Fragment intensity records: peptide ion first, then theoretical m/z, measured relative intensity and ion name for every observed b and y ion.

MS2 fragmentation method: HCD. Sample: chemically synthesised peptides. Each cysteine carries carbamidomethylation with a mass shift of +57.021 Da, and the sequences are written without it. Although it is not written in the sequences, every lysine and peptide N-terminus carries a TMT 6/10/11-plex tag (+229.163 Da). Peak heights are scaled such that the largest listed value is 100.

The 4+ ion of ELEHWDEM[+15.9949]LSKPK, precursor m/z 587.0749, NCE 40
601.34 / 100% = b3
473.33 / 49% = y2
738.40 / 36% = b4
369.70 / 28% = b4++
520.26 / 28% = b6++
472.30 / 22% = b2
459.31 / 20% = y4++
359.21 / 18% = b1
515.85 / 17% = y5++
415.80 / 9% = y3++
584.78 / 9% = b7++
711.41 / 9% = y8++
376.28 / 7% = y1
462.74 / 5% = b5++
589.37 / 3% = y6++
653.89 / 3% = y7++
917.62 / 3% = y4
658.29 / 2% = b8++
1039.50 / 2% = b6
804.45 / 1% = y9++
830.59 / 1% = y3

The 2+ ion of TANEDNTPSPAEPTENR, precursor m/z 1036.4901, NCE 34
616.30 / 100% = y5
760.37 / 82% = b5
1097.52 / 45% = y10
1312.61 / 42% = y12
289.16 / 39% = y2
331.22 / 36% = b1
975.46 / 36% = b7
913.44 / 30% = y8
1456.68 / 27% = b12
874.41 / 24% = b6
402.26 / 21% = b2
645.34 / 21% = b4
175.12 / 18% = y1
516.30 / 15% = b3
745.35 / 15% = y6
1198.57 / 15% = y11
1159.54 / 12% = b9
1427.64 / 12% = y13

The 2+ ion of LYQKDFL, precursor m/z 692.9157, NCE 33
553.83 / 100% = b5++
627.37 / 21% = b6++
343.25 / 20% = b1
1042.58 / 14% = y6
496.32 / 9% = b4++
506.32 / 8% = b2
634.38 / 5% = b3
751.46 / 5% = y4
879.51 / 5% = y5

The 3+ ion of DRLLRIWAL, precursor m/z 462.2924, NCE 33
132.10 / 100% = y1
251.15 / 82% = b2++
520.84 / 72% = y8++
345.20 / 55% = b1
614.38 / 55% = b3
203.14 / 42% = y2
442.29 / 32% = b5++
884.57 / 22% = y7
498.83 / 18% = b6++
591.87 / 18% = b7++
627.39 / 18% = b8++
442.79 / 13% = y7++
771.49 / 13% = y6
386.25 / 8% = y6++
658.40 / 8% = y5
307.69 / 5% = b3++
364.24 / 5% = b4++

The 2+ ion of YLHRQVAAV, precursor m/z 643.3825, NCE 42
643.38 / 100% = b3
400.24 / 60% = b4++
506.32 / 45% = b2
393.23 / 42% = b1
549.32 / 25% = b7++
513.81 / 20% = b6++
893.53 / 20% = y8
464.27 / 19% = b5++
780.45 / 15% = y7
584.84 / 9% = b8++
322.20 / 8% = y6++
118.09 / 7% = y1
189.12 / 6% = y2

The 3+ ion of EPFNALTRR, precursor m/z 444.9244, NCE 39
359.21 / 100% = b1
487.78 / 65% = y8++
175.12 / 63% = y1
456.27 / 55% = b2
603.33 / 36% = b3
717.38 / 22% = b4
331.22 / 21% = y2
432.27 / 12% = y3
788.41 / 9% = b5
308.70 / 8% = y5++
365.72 / 6% = y6++
545.35 / 6% = y4
579.83 / 6% = b8++
273.18 / 5% = y4++
616.39 / 4% = y5
166.11 / 3% = y2++
216.64 / 3% = y3++
730.43 / 3% = y6
877.50 / 1% = y7
901.50 / 1% = b6
974.55 / 1% = y8

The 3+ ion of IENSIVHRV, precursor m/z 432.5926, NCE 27
510.31 / 100% = y4
673.37 / 64% = b4
411.25 / 49% = y3
586.34 / 27% = b3
255.66 / 15% = y4++
472.30 / 14% = b2
786.46 / 14% = b5
623.40 / 9% = y5
206.13 / 8% = y3++
343.25 / 7% = b1
274.19 / 5% = y2
312.20 / 4% = y5++
355.72 / 3% = y6++
710.43 / 3% = y6
885.52 / 2% = b6
118.09 / 1% = y1

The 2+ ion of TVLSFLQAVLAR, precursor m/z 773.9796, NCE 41
657.40 / 100% = y6
175.12 / 70% = y1
777.47 / 55% = b5
331.22 / 48% = b1
430.29 / 40% = b2
630.40 / 35% = b4
1004.59 / 31% = y9
890.55 / 30% = b6
1117.67 / 26% = y10
543.37 / 25% = b3
1216.74 / 21% = y11
1018.61 / 16% = b7
1089.65 / 15% = b8
329.21 / 14% = y6++
359.24 / 11% = y3
917.56 / 11% = y8
770.49 / 10% = y7
529.35 / 9% = y5
246.16 / 8% = y2
458.31 / 8% = y4
1372.84 / 6% = b11
1188.72 / 5% = b9

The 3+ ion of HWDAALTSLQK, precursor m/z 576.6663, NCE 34
405.71 / 100% = b5++
504.33 / 82% = y2
370.19 / 79% = b4++
376.28 / 52% = y1
810.41 / 51% = b5
704.45 / 33% = y4
334.67 / 31% = b3++
617.42 / 28% = y3
805.50 / 22% = y5
462.25 / 17% = b6++
739.37 / 15% = b4
923.49 / 15% = b6
668.34 / 13% = b3
367.23 / 9% = b1
512.77 / 8% = b7++
252.67 / 6% = y2++
309.21 / 5% = y3++
553.31 / 3% = b2
918.58 / 3% = y6
277.16 / 2% = b2++
403.25 / 2% = y5++
556.29 / 2% = b8++
1024.54 / 2% = b7
1111.57 / 2% = b8
352.73 / 1% = y4++

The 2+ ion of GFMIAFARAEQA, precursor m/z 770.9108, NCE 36
749.42 / 100% = b5
565.30 / 63% = b3
678.38 / 50% = b4
434.26 / 46% = b2
287.19 / 38% = b1
662.36 / 38% = b10++
863.44 / 31% = y8
1107.56 / 30% = y10
562.32 / 24% = b8++
896.49 / 24% = b6
792.40 / 18% = y7
976.52 / 18% = y9
967.53 / 17% = b7
574.29 / 12% = y5
218.11 / 11% = y2
726.39 / 11% = b11++
1254.63 / 9% = y11
645.33 / 8% = y6

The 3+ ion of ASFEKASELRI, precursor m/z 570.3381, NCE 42
654.86 / 100% = b8++
288.20 / 81% = y2
401.29 / 56% = y3
590.34 / 41% = b7++
511.31 / 40% = b5++
546.83 / 29% = b6++
711.41 / 28% = b9++
301.21 / 27% = b1
388.24 / 19% = b2
664.35 / 19% = b4
535.31 / 15% = b3
704.90 / 14% = y10++
523.33 / 11% = y7++
688.40 / 10% = y6
617.36 / 8% = y5
132.10 / 4% = y1
530.33 / 2% = y4